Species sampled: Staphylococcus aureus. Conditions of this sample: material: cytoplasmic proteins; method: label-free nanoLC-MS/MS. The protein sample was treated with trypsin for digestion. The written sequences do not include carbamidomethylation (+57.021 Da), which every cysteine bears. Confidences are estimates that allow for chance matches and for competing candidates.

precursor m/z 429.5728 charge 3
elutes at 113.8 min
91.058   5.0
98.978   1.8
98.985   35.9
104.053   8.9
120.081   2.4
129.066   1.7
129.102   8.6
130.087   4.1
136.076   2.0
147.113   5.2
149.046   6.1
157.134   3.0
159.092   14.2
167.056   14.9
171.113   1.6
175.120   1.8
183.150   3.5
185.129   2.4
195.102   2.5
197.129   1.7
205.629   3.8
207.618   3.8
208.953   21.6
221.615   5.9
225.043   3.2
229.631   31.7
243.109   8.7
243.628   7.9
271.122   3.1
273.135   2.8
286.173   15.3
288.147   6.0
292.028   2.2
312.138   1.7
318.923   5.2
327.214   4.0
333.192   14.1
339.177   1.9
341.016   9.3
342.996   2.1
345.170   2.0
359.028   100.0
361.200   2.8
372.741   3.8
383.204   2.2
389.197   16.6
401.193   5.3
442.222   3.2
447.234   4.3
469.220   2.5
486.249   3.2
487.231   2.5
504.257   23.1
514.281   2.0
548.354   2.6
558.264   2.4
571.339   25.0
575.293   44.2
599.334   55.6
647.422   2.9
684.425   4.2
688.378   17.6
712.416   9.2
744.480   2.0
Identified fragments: 147.113 is y1+, 333.192 is y2+, 447.234 is y3+, 504.257 is y4+, 575.293 is y5+, 688.378 is y6+, 288.147 is b2+, 389.197 is b3+, 195.102 is b3++, 486.249 is b4+, 243.628 is b4++, 599.334 is b5+, 712.416 is b6+, 129.102 is y1-H2O+, 130.087 is y1-NH3+, 487.231 is y4-NH3+, 558.264 is y5-NH3+, 271.122 is b2-NH3+, 469.220 is b4-NH3+, 361.200 is a3+, 571.339 is a5+, 684.425 is a6+, 129.066 is AG internal, 157.134 is IA-CO internal, 185.129 is IA internal, 243.109 is AGN internal, 104.053 is imm(M), 159.092 is imm(W)
Match: MRTPIIAGNWK
Assignment confidence: confident
Modified residues: none | Calculated mass: 1285.6965 Da | Mass error: +0.0 ppm | Intensity explained: 49% | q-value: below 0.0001 | Neutral mass: 1285.697 Da | Order not shown by the fragments: M1-R2